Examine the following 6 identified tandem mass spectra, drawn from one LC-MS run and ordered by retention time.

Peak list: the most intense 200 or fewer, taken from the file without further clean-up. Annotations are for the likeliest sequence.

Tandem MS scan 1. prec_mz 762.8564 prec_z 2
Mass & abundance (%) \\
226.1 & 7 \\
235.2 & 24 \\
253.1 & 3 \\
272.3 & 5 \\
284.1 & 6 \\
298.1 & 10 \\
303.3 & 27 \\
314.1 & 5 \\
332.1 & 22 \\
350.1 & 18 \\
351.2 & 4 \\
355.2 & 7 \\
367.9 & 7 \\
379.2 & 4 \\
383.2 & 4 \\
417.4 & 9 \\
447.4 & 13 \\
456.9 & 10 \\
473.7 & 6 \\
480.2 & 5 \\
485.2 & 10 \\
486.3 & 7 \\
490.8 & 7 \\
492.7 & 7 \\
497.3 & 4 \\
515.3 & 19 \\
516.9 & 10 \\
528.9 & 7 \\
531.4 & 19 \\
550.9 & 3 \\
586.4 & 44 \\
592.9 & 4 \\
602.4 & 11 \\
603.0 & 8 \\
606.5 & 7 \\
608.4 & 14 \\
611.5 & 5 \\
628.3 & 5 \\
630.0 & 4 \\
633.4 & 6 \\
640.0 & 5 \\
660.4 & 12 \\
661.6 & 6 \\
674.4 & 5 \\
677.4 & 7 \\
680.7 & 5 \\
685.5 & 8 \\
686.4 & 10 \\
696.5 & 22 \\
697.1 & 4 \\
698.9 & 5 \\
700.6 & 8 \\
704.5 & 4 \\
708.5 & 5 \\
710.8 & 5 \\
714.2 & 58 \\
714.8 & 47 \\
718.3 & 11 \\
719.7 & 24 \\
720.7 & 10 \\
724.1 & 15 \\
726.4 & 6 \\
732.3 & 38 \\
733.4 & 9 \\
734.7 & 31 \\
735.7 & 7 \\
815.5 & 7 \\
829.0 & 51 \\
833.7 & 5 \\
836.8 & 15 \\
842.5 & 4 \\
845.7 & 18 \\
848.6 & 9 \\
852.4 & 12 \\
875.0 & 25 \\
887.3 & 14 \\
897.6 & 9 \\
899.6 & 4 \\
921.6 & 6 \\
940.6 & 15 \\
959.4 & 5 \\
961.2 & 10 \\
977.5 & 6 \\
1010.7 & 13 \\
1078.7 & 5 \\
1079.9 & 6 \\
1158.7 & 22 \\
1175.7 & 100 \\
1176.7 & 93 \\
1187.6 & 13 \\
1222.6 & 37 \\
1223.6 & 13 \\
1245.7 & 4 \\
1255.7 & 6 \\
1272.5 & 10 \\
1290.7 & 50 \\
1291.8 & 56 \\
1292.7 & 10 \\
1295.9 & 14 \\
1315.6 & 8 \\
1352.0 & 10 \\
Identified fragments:
- y3, 303.3
- y5, 515.3
- y6, 586.4
- y7, 685.5
- y8, 848.6
- y9, 977.5
- y10, 1078.7
- y11, 1175.7
- y12, 1290.7
- y13^2+, 714.2
- b2, 235.2
- b3, 350.1
- b4, 447.4
- b6, 677.4
- b9, 1010.7
- b11, 1222.6
- y5-18, 497.3
- y11-17, 1158.7
- b3-18, 332.1
- b8-18, 921.6
- b3 isotope, 351.2
- y11 isotope, 1176.7
- b11 isotope, 1223.6
Possible peptides: {"PHDPTEYVAPDGAR": "99%"}
PTMs: none
Precursor error: -1.5 ppm
Protein: Aldo/keto reductase (JK351_10530, A0A8T5CQN5)
Termini: one end was not made by the enzyme

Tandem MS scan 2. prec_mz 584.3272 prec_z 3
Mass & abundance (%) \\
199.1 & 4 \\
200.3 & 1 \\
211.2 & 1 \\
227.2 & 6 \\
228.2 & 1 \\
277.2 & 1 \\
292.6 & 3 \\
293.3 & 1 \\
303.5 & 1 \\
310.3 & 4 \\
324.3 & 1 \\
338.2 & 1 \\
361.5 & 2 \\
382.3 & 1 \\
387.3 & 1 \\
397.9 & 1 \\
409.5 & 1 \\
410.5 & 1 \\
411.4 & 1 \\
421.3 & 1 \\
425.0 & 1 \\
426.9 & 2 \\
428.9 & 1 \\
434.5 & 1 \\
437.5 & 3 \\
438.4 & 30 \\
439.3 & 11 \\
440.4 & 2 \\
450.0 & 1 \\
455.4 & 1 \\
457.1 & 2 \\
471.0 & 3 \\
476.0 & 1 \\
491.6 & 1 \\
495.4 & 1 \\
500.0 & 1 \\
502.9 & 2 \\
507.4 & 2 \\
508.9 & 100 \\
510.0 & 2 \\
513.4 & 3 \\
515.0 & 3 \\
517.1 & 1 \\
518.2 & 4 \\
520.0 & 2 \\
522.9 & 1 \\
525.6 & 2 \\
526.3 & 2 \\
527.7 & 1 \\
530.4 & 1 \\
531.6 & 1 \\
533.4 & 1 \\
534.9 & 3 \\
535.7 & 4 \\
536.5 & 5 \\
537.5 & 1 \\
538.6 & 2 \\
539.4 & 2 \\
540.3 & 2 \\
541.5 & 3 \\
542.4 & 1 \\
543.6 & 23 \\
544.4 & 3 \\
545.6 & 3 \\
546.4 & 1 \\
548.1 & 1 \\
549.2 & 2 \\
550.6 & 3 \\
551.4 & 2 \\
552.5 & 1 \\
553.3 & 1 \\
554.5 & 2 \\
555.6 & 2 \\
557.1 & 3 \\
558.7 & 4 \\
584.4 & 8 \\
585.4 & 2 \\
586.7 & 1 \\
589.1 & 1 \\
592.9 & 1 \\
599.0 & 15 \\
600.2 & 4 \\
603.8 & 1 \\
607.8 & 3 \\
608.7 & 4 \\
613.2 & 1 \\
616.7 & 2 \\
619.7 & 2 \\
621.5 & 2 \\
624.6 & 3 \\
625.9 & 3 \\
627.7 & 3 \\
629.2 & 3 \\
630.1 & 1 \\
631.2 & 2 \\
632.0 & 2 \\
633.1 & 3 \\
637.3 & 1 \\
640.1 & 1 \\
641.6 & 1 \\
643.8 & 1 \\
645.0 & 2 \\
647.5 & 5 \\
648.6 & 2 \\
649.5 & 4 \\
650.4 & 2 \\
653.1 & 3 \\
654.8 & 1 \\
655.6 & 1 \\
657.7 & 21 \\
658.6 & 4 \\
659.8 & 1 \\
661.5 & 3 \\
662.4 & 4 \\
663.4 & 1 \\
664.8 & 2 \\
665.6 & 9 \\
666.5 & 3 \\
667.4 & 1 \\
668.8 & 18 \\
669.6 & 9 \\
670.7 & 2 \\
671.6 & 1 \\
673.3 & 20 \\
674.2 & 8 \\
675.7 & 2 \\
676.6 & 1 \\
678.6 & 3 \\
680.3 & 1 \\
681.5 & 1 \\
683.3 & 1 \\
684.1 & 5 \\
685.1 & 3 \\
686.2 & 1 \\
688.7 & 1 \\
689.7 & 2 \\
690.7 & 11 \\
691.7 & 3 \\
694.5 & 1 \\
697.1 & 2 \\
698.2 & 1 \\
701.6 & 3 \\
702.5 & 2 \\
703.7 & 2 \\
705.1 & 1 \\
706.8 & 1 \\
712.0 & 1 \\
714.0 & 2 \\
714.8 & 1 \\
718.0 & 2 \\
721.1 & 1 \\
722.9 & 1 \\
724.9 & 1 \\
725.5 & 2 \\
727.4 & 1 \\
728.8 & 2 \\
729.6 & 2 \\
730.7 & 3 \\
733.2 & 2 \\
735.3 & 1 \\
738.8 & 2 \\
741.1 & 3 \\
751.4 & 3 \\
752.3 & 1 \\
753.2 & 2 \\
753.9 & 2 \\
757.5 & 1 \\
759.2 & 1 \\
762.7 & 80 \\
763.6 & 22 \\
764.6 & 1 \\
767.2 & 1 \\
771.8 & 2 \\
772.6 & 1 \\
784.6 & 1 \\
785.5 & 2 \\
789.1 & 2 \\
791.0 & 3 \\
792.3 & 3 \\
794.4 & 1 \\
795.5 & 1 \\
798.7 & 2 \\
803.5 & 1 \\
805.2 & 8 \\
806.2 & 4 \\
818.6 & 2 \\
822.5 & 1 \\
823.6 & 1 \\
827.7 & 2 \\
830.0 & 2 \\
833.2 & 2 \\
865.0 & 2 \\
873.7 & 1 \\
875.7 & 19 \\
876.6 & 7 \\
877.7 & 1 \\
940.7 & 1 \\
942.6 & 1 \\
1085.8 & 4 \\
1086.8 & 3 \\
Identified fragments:
- y11, 1085.8
- y11^2+, 543.6
- y13^2+, 657.7
- y15^2+, 762.7
- y15^3+, 508.9
- b2, 227.2
- b4, 437.5
- b5, 536.5
- b6, 665.6
- y12-18^2+, 599.0
- y9^2+ or b8^2+, 438.4
- y9 or b8, 875.7
- b5 isotope, 537.5
- b6 isotope, 666.5
Possible peptides: {"PEPLVEPIPGHPAAVAR selected as M+1": "99%"}
PTMs: none

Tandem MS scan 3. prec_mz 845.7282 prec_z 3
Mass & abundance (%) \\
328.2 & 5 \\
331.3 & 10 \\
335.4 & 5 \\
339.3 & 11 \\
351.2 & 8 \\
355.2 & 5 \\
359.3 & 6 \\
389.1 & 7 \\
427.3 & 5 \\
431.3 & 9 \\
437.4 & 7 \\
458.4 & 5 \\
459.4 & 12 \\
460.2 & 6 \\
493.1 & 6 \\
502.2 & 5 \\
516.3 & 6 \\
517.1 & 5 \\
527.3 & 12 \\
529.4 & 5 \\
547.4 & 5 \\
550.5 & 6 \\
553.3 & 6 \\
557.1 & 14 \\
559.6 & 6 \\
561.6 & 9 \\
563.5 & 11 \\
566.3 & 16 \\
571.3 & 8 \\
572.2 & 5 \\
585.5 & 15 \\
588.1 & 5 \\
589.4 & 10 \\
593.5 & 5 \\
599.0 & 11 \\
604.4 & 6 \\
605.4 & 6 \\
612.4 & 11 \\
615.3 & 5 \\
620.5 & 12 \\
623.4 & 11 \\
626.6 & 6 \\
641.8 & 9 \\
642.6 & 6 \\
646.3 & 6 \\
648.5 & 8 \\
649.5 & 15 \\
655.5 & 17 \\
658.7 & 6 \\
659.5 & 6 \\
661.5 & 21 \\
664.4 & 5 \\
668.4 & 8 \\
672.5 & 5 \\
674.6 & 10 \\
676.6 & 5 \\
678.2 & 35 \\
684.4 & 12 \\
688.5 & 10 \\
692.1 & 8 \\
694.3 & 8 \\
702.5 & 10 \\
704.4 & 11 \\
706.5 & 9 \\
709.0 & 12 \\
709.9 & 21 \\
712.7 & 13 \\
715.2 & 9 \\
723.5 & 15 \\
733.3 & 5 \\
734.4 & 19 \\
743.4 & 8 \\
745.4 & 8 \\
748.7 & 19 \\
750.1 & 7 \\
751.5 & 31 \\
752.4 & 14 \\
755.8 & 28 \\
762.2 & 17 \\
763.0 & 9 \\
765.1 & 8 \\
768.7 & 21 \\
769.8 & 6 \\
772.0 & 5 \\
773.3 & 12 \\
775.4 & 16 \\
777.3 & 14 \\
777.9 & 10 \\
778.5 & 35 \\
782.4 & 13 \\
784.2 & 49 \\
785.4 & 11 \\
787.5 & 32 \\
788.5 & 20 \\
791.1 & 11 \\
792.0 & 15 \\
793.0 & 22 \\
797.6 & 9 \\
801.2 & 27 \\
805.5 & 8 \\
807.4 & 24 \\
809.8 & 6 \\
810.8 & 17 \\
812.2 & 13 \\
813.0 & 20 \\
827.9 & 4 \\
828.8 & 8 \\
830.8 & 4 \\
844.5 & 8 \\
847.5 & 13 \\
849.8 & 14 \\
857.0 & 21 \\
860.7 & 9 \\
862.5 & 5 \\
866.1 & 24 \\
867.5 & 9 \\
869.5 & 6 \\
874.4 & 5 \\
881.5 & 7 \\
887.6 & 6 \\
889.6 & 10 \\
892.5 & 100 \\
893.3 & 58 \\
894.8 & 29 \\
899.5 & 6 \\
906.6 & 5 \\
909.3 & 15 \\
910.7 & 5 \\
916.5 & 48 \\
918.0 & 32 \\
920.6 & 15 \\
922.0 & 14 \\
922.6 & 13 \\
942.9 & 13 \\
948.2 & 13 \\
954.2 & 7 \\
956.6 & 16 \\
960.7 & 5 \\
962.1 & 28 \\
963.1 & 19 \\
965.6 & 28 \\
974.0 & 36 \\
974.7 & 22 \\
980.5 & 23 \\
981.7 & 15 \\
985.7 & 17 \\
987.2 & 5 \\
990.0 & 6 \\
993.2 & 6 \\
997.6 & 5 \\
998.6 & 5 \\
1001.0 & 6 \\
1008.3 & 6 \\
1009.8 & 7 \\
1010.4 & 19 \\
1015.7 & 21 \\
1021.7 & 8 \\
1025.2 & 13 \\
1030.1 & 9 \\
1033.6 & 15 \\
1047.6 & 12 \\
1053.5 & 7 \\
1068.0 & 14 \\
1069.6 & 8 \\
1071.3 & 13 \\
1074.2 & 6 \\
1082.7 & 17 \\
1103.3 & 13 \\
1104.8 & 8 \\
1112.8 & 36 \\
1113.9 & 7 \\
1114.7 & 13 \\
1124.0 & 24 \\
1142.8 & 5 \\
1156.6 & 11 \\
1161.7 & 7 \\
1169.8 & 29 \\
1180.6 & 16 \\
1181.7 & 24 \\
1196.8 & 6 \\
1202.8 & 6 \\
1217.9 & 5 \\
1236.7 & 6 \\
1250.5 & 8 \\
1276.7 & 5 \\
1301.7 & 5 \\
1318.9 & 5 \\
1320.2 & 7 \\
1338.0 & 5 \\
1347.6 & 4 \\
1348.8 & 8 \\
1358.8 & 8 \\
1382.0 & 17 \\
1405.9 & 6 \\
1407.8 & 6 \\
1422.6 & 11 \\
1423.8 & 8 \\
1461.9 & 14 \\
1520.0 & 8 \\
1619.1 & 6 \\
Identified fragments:
- y3, 359.3
- y5, 559.6
- y6, 674.6
- y7, 787.5
- y8, 916.5
- y9, 1015.7
- y10, 1112.8
- y11, 1169.8
- y12^2+, 649.5
- y13^2+, 678.2
- y17^2+, 857.0
- y18^2+, 892.5
- y19^2+, 974.0
- y20^2+, 1009.8
- b7, 751.5
- b10, 980.5
- b15, 1422.6
- y9-18, 997.6
- b11-18, 1033.6
- b12 or b24^2+, 1180.6
- b7 isotope, 752.4
- y7 isotope, 788.5
- y10 isotope, 1113.9
Possible peptides: {"SDDAQAYAGTAEGQGPVEIDAELAR selected as M+1": "99%"}
PTMs: none
Protein: RNB domain-containing ribonuclease (FQA18_14845, A0A558G808)

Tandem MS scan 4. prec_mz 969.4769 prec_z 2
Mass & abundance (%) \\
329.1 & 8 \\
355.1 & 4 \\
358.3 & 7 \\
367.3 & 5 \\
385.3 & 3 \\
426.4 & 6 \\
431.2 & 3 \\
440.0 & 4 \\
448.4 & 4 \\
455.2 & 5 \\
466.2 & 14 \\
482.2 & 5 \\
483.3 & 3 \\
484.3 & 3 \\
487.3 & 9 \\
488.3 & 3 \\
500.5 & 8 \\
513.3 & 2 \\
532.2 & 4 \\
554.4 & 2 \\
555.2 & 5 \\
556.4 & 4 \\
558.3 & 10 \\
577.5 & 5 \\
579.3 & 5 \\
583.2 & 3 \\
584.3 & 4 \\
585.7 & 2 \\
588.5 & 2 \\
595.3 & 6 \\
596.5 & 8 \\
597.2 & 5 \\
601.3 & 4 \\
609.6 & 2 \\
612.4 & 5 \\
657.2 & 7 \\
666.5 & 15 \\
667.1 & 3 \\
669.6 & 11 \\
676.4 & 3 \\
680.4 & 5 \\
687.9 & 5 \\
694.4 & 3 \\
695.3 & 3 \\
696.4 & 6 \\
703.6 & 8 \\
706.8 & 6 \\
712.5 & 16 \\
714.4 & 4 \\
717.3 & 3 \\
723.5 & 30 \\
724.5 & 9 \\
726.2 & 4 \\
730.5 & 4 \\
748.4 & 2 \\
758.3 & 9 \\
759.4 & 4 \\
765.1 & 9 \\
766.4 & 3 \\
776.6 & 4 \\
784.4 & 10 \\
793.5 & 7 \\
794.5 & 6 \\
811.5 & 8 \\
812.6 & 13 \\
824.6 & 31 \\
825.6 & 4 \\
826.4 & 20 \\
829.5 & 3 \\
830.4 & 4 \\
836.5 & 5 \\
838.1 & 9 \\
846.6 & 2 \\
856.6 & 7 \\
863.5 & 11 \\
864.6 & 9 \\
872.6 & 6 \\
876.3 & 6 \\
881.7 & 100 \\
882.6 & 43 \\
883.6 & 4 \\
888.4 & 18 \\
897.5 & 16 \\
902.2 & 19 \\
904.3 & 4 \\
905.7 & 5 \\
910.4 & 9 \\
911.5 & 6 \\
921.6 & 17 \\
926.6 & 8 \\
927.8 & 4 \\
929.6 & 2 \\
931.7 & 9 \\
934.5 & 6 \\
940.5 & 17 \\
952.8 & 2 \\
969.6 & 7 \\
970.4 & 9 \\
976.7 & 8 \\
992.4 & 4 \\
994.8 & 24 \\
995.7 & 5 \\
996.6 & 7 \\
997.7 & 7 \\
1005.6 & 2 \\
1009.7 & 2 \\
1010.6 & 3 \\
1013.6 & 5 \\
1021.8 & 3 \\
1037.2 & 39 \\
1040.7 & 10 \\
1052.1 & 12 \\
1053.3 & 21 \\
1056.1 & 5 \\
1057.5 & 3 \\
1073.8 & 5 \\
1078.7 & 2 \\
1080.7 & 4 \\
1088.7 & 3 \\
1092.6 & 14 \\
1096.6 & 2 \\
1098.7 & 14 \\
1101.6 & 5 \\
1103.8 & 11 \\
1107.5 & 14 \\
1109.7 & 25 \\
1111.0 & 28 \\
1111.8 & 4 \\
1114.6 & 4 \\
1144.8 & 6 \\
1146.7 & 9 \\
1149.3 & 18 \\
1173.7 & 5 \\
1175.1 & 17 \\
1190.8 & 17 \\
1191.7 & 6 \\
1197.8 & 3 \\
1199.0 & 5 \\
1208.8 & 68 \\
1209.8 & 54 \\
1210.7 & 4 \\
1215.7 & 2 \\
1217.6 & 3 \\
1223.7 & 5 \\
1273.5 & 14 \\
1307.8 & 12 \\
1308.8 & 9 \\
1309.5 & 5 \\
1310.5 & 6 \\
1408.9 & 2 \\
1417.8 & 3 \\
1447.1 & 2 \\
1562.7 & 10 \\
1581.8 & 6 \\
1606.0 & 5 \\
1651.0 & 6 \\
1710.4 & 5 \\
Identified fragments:
- y5, 579.3
- y6, 666.5
- y7, 723.5
- y8, 824.6
- y9, 881.7
- y10, 994.8
- y11, 1109.7
- y12, 1208.8
- y13, 1307.8
- y14, 1408.9
- b3, 358.3
- b7, 730.5
- b8, 829.5
- b11, 1114.6
- b12, 1215.7
- b17, 1651.0
- y9-18, 863.5
- y10-18, 976.7
- y11-17, 1092.6
- y12-18, 1190.8
- b7-18, 712.5
- b8-18, 811.5
- b9-18, 926.6
- b11-18, 1096.6
- b12-18, 1197.8
- y7 isotope, 724.5
- y8 isotope, 825.6
- y9 isotope, 882.6
- y10 isotope, 995.7
- y12 isotope, 1209.8
- y13 isotope, 1308.8
Possible peptides: {"VEEGDTVVDLGTGSGYALR": "99%"}
PTMs: none
Precursor error: +0.7 ppm
Termini: one end was not made by the enzyme

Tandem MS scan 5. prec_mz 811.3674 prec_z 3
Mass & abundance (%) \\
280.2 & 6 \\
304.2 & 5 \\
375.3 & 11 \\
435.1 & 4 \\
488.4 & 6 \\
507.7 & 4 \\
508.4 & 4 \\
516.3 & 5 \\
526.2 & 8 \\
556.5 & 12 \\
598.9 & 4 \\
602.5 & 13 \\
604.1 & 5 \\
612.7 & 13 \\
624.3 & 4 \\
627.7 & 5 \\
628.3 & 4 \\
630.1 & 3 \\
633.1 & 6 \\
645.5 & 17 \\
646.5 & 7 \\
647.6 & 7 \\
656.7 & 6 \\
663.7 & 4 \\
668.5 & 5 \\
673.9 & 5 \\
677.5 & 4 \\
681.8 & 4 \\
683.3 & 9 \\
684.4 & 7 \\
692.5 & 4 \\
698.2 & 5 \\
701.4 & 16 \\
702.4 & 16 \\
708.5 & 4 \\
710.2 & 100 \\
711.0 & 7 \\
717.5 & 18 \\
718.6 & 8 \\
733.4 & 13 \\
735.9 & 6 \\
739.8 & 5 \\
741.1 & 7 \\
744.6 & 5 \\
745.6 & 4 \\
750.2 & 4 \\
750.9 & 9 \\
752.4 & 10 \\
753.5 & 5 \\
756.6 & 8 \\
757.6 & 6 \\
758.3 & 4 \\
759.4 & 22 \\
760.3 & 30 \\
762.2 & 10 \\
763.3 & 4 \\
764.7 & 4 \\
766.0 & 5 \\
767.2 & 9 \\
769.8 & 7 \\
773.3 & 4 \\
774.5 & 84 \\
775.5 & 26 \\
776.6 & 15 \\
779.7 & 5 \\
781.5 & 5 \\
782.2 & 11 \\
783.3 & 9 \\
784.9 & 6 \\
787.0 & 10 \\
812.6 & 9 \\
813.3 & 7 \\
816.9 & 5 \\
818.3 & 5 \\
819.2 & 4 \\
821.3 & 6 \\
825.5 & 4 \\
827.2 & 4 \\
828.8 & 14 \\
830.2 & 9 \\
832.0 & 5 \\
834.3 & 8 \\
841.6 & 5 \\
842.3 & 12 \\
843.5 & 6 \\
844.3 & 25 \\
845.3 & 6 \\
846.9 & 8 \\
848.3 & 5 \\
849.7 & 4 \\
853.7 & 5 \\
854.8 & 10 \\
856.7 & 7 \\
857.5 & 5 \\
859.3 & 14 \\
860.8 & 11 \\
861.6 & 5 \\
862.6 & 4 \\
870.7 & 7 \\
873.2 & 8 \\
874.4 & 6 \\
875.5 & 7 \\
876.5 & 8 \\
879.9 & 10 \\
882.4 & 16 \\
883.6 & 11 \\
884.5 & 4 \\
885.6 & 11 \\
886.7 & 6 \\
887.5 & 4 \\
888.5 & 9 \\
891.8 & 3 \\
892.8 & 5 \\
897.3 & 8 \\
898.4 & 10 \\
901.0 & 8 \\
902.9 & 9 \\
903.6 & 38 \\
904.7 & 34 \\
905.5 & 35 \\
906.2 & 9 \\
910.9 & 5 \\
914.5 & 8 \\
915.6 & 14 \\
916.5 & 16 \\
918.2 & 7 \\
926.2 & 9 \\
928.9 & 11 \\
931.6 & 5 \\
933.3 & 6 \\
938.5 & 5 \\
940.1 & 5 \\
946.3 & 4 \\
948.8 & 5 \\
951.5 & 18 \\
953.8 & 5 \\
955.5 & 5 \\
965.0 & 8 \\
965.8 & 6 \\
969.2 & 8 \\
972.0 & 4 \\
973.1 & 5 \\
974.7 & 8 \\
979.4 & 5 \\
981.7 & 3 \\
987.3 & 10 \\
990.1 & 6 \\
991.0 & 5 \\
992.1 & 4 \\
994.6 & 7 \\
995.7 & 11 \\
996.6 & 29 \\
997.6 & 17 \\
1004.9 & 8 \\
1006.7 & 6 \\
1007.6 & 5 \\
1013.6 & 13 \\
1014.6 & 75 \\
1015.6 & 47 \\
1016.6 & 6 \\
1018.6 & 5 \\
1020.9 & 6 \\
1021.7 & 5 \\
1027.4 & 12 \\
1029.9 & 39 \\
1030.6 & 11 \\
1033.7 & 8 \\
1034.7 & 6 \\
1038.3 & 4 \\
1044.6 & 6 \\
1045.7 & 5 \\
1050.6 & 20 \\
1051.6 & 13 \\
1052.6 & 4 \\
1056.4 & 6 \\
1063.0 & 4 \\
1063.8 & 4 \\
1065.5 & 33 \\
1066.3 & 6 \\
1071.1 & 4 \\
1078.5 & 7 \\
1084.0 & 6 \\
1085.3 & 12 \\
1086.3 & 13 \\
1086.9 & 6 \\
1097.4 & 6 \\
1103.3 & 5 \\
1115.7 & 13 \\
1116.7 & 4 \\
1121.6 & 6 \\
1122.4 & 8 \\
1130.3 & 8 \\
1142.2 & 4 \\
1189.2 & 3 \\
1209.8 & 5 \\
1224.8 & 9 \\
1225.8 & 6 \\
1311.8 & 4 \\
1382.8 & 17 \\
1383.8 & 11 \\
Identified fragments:
- y3, 375.3
- y4, 488.4
- y5, 602.5
- y6, 717.5
- y7, 774.5
- y8, 903.6
- y9, 1050.6
- y13^2+, 710.2
- b7, 752.4
- b8, 915.6
- b9, 1014.6
- b11, 1224.8
- b12, 1311.8
- b13, 1382.8
- b15^2+, 830.2
- b19^2+, 1029.9
- y8-18, 885.6
- b8-17, 898.4
- b14-18^2+ or y7-18, 756.6
- y6 isotope, 718.6
- b7 isotope, 753.5
- y7 isotope, 775.5
- y8-18 isotope, 886.7
- b9 isotope, 1015.6
- y9 isotope, 1051.6
- b11 isotope, 1225.8
- b13 isotope, 1383.8
Possible peptides: {"FN[Deamidated]SDDATYVPISAFEGDNIAER": "85%"}
PTMs: deamidation on N2
Precursor error: -0.5 ppm

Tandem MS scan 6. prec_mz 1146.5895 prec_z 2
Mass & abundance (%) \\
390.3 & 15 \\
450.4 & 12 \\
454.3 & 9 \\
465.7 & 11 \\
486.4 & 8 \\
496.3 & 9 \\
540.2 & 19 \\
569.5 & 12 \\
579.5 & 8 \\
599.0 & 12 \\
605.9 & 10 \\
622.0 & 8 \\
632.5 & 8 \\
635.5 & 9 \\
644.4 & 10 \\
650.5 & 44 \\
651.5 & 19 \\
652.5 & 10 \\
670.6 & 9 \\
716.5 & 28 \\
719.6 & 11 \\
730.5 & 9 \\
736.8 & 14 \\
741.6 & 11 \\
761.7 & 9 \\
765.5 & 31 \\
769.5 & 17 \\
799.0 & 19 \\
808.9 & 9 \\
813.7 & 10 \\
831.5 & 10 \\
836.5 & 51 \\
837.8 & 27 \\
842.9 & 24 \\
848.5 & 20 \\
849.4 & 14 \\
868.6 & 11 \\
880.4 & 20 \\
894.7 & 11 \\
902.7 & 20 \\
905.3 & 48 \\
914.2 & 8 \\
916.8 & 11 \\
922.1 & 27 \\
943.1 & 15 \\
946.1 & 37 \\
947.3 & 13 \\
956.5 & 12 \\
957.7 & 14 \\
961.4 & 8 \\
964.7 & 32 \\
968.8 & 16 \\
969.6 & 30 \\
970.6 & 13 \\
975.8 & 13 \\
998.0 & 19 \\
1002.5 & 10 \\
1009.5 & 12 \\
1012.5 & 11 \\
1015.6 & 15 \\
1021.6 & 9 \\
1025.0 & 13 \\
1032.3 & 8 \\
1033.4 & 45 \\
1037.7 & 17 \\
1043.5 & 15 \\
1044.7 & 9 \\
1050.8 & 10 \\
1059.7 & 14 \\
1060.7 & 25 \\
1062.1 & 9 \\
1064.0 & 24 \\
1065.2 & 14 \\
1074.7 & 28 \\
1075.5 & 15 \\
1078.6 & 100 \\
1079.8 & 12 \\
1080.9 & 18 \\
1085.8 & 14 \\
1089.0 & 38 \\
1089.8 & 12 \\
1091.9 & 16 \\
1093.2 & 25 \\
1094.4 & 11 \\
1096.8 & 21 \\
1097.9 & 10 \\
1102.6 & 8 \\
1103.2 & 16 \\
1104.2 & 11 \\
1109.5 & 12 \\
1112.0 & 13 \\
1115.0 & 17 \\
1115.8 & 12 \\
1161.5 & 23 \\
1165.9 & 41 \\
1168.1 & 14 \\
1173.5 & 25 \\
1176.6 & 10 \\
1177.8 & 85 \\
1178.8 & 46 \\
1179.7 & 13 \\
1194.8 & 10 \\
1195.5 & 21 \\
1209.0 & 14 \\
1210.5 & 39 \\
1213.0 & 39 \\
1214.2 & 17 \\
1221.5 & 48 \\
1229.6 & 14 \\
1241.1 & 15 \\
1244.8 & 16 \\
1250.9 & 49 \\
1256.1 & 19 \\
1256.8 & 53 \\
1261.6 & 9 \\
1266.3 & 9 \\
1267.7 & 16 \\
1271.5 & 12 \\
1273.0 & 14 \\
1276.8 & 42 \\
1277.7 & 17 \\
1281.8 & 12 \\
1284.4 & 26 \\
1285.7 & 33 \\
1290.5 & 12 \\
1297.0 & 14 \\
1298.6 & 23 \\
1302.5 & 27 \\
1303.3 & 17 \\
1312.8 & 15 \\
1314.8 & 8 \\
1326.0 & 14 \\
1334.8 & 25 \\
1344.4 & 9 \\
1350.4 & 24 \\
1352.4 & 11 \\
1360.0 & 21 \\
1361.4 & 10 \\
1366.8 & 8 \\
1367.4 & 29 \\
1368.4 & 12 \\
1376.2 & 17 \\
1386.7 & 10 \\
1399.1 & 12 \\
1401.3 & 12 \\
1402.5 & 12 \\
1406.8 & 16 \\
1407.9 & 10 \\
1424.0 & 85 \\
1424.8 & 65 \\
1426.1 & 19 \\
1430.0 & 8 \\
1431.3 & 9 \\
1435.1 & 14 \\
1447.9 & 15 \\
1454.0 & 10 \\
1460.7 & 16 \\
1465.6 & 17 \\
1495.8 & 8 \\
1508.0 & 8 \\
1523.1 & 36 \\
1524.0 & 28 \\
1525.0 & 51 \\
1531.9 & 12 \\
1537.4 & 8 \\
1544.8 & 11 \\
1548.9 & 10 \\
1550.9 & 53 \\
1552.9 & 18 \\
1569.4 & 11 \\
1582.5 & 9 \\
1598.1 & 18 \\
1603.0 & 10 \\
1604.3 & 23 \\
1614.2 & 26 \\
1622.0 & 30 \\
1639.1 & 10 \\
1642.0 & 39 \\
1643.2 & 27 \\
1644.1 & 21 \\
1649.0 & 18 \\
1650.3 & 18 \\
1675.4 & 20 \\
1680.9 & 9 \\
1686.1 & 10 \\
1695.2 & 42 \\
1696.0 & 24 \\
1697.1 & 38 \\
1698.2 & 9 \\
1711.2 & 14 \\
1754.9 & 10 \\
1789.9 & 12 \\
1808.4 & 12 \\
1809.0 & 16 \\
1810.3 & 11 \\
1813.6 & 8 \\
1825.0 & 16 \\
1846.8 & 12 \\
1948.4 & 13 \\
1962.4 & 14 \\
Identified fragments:
- y4, 390.3
- y6, 650.5
- y7, 765.5
- y8, 836.5
- y9, 964.7
- y10, 1078.6
- y11, 1177.8
- y12, 1276.8
- y13, 1424.0
- y14, 1523.1
- y16, 1695.2
- b8, 769.5
- b9, 868.6
- b10, 1015.6
- b16, 1642.0
- b6-18, 579.5
- b11-18, 1096.8
- a6, 569.5
- a8, 741.6
- y6 isotope, 651.5
- y10 isotope, 1079.8
- b11-18 isotope, 1097.9
- y11 isotope, 1178.8
- y12 isotope, 1277.7
- y14 isotope, 1524.0
- y16 isotope, 1696.0
Possible peptides: {"AGILEIGDVFVVNKADMEGASR selected as M+1": "98%"}
PTMs: none
Protein: Methylmalonyl Co-A mutase-associated GTPase MeaB (meaB, A0A558G8S4)

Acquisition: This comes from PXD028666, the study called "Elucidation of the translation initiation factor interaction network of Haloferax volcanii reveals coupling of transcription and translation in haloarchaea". The sample was prepared from Haloferax volcanii. Proteins were proteolysed with trypsin. Fragmentation by CID; spectra measured on LTQ Orbitrap Velos. Fragment tolerance: 0.5 m/z.